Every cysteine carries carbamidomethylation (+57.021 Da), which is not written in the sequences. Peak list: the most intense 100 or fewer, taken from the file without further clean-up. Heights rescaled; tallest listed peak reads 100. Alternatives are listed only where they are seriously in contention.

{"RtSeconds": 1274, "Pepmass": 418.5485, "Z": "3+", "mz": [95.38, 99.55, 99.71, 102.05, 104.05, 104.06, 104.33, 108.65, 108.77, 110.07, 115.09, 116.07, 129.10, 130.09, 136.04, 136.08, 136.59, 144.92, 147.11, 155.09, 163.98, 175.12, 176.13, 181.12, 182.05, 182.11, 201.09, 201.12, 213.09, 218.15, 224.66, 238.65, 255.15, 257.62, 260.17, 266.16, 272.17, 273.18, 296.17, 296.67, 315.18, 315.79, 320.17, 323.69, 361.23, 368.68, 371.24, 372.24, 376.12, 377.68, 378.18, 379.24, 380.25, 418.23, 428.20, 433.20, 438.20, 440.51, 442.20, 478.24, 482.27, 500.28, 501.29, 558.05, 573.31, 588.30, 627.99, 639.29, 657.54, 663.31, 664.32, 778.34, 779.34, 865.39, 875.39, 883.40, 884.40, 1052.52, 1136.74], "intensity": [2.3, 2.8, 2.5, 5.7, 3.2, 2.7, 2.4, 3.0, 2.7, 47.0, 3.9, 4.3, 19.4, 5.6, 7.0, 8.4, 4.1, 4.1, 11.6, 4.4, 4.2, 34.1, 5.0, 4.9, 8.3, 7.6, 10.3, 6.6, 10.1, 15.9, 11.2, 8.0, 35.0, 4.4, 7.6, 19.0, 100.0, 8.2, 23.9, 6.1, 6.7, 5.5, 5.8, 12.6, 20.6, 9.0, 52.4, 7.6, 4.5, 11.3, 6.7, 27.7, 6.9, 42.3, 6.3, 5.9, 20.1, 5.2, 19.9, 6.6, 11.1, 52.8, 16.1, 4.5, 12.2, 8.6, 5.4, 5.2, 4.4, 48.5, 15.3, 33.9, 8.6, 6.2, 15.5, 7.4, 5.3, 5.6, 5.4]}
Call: HKLPDM(+31.99)EVPR
ID confidence: 90%
Mods: dioxidation on M6
Molecular formula: C53H88N16O17S
Monoisotopic mass: 1252.6234 Da
Explained intensity: 71%
Cleavages seen: 8 of 9
Observed mass: 1252.624 Da
Residues the ladder does not order: H1-K2
Fragment annotation: y1 = 175.12; y2 = 272.17; y2++ = 136.59; y3 = 371.24; y4 = 500.28; y5 = 663.31; y6 = 778.34; y7 = 875.39; y7++ = 438.20; b2 = 266.16; b3 = 379.24; b4++ = 238.65; b5++ = 296.17; b6++ = 377.68; b7 = 883.40; b7++ = 442.20; y2-NH3 = 255.15; y4-H2O = 482.27; b3-H2O = 361.23; b3-H2O++ = 181.12; b5-H2O = 573.31; b6-H2O++ = 368.68; b7-H2O = 865.39; b7-H2O++ = 433.20; internal PD = 213.09; internal PDM(+31.99) = 376.12; E immonium = 102.05; M immonium = 104.05; H immonium = 110.07; y2 iso1 = 273.18; b5++ iso1 = 296.67; y3 iso1 = 372.24; b6++ iso1 = 378.18; b3 iso1 = 380.25; y4 iso1 = 501.29; y5 iso1 = 664.32; y6 iso1 = 779.34; b7 iso1 = 884.40

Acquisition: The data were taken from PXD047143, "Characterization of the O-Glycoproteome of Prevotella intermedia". Origin (species): Prevotella intermedia ATCC 25611 = DSM 20706. The sample was digested using trypsin. Instrument: Orbitrap Fusion Lumos.